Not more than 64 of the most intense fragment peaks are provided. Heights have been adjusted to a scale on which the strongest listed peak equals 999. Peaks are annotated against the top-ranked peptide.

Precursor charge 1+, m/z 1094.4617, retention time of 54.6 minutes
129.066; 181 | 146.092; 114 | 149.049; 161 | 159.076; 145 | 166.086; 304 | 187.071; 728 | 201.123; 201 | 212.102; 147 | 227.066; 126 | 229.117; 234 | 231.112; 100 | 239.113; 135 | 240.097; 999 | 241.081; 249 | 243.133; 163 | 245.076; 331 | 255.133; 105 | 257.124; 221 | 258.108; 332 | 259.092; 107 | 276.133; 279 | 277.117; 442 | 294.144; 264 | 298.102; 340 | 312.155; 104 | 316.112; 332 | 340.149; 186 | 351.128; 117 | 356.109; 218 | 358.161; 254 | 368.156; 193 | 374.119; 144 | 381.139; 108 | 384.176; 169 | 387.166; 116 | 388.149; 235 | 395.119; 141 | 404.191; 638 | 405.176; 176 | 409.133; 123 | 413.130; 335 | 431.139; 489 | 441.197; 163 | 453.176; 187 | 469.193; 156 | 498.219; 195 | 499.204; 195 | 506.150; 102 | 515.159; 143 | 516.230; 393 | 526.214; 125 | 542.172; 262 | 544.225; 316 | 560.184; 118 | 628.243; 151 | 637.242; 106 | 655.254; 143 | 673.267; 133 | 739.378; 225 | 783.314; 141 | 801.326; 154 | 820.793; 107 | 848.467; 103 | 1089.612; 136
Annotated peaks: y1 = 166.09, y2 = 294.14, b2 = 187.07, b3 = 316.11, b4 = 431.14, b5 = 544.23, b6 = 673.27, b7 = 801.33, y2-18 = 276.13, y3-18 = 404.19, b4-18 = 413.13, b5-18 = 526.21, b6-18 = 655.25, b7-18 = 783.31, a2 = 159.08, a5 = 516.23, EDL-18 internal = 340.15, EED-18 internal = 356.11, EDL internal = 358.16, EED internal = 374.12
Peptide call: GEEDLEQQF
Assignment confidence: 0.99
PTMs: none
Precursor error: -1.8 ppm
Cleavages seen: 7 of 8
Protein: Mid1-interacting protein 1 (MID1IP1, Q9NPA3)
Position in protein: 139-147
Observed mass: 1093.454 Da
Residues whose order the peaks leave open: G1-E2

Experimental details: Species sampled: Homo sapiens. Cells lysed, HLA-I complexes immunoprecipitated with W6/32, peptides acid-eluted, RP-HPLC fractionated (odd/even pools without beta2-microglobulin), label-free LC-MS/MS on Orbitrap Fusion Lumos with de novo sequencing. Recorded for this sample: strain: C8166; material: T cell line cells; treatment: HIV-1 IIIB infection; extract: HLA class I-bound peptides (W6/32 immunoprecipitation). The workflow contained no protease digestion step. Instrument = Orbitrap Fusion Lumos.